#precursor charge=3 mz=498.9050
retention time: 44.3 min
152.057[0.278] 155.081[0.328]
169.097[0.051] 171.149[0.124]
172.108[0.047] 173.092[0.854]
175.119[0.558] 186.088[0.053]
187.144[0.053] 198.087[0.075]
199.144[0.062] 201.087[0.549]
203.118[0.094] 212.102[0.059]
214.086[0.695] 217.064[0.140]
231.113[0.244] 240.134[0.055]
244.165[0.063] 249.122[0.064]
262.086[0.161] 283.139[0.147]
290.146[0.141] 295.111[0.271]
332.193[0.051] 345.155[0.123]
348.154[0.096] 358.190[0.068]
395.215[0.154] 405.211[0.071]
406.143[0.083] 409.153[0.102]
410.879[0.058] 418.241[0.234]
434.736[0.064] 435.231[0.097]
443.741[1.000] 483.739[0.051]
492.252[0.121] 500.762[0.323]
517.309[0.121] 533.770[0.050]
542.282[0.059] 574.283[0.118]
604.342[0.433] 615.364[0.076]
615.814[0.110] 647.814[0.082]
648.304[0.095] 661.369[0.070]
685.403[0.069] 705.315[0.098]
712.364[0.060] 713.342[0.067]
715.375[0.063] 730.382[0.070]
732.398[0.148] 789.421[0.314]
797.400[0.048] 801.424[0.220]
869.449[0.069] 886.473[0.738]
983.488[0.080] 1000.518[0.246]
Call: AEFM[+15.9949]NPGQSVKDR
Confidence: 0.99
Runners-up: none
Modifications: oxidation on M4
Intensity explained: 70%
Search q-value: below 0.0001
Neutral mass: 1493.693 Da
Order taken from the database: A1-E2
Explained peaks:
155.08 internal PG
173.09 a2
175.12 y1
186.09 internal GQ
201.09 b2
212.10 internal NP
262.09 internal M[+15.9949]N
283.14 internal PGQ
290.15 y2
295.11 internal FM[+15.9949]
348.15 b3
358.19 y6-NH3 2+
395.22 y7 2+
409.15 internal FM[+15.9949]N
418.24 y3
434.74 y8-H2O 2+
435.23 y8-NH3 2+
443.74 y8 2+
492.25 y9-NH3 2+
500.76 y9 2+
517.31 y4
542.28 y10-CH4SO 2+
574.28 y10 2+
604.34 y5
615.81 y11-CH4SO 2+
647.81 y11 2+
715.38 y6-NH3
732.40 y6
789.42 y7
869.45 y8-NH3
886.47 y8
983.49 y9-NH3
1000.52 y9

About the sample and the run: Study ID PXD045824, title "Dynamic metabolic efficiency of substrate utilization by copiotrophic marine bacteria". Species listed for the study: Alteromonas macleodii and Ruegeria pomeroyi DSS-3. Conditions of this sample: strain: DSS-3; material: cells; medium: glucose + acetate. The proteins were cleaved with trypsin. The peptides were measured on Orbitrap Fusion.